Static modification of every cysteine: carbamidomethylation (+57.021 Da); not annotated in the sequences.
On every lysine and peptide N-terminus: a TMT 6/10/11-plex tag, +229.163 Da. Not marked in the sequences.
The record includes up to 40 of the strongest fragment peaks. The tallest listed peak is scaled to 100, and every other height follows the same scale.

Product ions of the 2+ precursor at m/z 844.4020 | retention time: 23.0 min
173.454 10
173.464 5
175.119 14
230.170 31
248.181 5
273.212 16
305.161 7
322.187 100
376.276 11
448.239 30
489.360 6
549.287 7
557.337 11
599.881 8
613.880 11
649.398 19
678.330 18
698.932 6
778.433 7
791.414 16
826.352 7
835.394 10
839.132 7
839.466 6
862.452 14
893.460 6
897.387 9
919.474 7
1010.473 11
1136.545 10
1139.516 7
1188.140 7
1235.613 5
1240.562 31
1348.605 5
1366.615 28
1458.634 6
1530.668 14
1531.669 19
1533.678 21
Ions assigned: y1 +R 175.119, y2 +F 322.187, y7 826.352, y8 +A 897.387, y9 +L 1010.473, y10 +E 1139.516, y11 +T 1240.562, b1 +W[Dioxidation] 448.239, b2 +T 549.287, b3 +E 678.330, b4 +L 791.414, b5 +A 862.452, b6 +G 919.474, b10 1366.615, y2-NH3 305.161, b10-H2O 1348.605, precursor-H2O^2 835.394, whole tag 230.170
Ranking: {"W[Dioxidation]TELAGCTADFR": "good"}
Modified residues: dioxidation on W1 | Formula: C70[13C]4H111N18[15N]O24S | Calculated mass: 1686.7875 Da | Precursor mass error: +1.2 ppm | Cleavages seen: 8 of 11 | From protein: Vesicular integral-membrane protein VIP36 (LMAN2, Q12907) | Measured neutral mass: 1686.789 Da | Residues the ladder does not order: C7-D10

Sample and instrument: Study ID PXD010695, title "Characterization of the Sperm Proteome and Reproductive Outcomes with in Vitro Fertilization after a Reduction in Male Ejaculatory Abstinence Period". Derived from Homo sapiens. Experimental condition: material: sperm from semen; clinical group: normal. Enzymatic digestion was performed using trypsin. Instrument and fragmentation method: Orbitrap Fusion, HCD.